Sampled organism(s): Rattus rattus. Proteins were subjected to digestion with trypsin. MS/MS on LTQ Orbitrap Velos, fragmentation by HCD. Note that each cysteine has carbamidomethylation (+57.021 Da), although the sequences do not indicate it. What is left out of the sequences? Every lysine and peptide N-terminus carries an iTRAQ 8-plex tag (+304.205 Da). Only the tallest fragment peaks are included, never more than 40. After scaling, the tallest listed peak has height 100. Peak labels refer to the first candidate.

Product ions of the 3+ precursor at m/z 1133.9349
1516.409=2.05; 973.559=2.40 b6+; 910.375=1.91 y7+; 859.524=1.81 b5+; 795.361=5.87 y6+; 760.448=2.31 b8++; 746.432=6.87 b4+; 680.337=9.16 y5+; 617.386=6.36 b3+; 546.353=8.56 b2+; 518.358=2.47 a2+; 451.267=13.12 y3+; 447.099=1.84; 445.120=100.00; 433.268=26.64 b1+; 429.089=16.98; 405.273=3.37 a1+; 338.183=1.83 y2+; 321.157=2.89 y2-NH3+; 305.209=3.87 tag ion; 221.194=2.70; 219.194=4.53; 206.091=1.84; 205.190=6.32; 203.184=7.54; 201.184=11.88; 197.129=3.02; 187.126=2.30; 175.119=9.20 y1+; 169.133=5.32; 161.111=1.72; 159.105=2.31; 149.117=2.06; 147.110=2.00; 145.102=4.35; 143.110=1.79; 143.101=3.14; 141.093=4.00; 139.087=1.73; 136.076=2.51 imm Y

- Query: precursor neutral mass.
  3398.783 Da, calculated as (m/z − 1.00728) × 3.

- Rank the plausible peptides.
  {"QLAELNKNPVEGFSAGLIDDNDLYR": 0.99}

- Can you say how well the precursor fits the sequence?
  The deviation from the calculated m/z of 1133.9383 is -3.0 ppm.